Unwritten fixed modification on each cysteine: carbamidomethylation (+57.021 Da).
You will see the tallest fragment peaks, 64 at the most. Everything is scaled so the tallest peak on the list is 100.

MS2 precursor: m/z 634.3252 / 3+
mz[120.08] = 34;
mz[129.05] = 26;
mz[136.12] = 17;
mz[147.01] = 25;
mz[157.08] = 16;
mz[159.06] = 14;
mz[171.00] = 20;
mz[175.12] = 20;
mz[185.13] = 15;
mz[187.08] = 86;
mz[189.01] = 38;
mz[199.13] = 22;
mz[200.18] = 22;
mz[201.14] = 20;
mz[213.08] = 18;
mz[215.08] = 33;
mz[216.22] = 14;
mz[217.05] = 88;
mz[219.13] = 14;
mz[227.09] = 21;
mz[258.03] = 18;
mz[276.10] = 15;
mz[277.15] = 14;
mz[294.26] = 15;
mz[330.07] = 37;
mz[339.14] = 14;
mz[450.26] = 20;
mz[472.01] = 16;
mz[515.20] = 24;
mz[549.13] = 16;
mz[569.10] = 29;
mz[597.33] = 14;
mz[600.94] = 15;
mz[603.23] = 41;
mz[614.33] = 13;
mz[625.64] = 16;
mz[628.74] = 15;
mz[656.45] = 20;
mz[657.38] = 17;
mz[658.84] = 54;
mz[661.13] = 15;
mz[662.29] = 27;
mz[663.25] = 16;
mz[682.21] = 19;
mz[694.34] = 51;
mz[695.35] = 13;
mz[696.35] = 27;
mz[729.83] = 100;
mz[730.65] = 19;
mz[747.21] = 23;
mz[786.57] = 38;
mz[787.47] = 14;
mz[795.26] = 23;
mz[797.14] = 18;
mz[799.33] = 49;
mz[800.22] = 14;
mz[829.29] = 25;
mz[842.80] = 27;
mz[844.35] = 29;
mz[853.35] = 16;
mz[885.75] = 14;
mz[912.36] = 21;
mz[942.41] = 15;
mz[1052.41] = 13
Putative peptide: SELLAACDELHFLNLR, 99%
Modified residues: only the fixed ones
Calculated monoisotopic mass: 1899.9513 Da
Mass error: +1.3 ppm
Share of listed intensity explained: 40%
Bond coverage: 10 of 15
Fragment matches:
m/z 120.08: immonium F
m/z 175.12: y1
m/z 189.01: a2
m/z 217.05: b2
m/z 258.03: y4^2 or b5^2
m/z 330.07: b3
m/z 515.20: y4
m/z 658.84: y10^2
m/z 662.29: y5
m/z 694.34: y11^2
m/z 729.83: y12^2
m/z 786.57: y13^2
m/z 799.33: y6
m/z 800.22: y6 M+1
m/z 842.80: y14^2
m/z 912.36: y7

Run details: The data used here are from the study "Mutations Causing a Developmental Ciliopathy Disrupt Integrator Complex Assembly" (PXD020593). The study covers Drosophila melanogaster and Homo sapiens. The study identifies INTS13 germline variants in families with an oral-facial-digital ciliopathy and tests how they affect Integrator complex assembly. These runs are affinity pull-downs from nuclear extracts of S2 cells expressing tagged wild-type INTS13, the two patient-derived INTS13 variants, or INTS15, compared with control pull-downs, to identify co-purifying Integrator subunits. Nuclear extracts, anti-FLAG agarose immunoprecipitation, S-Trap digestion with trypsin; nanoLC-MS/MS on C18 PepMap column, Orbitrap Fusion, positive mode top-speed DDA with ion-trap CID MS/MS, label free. Sample details: strain: S2. Proteins were subjected to digestion with trypsin. Instrument = Orbitrap Fusion. Fragment m/z values are accurate only to about 0.5.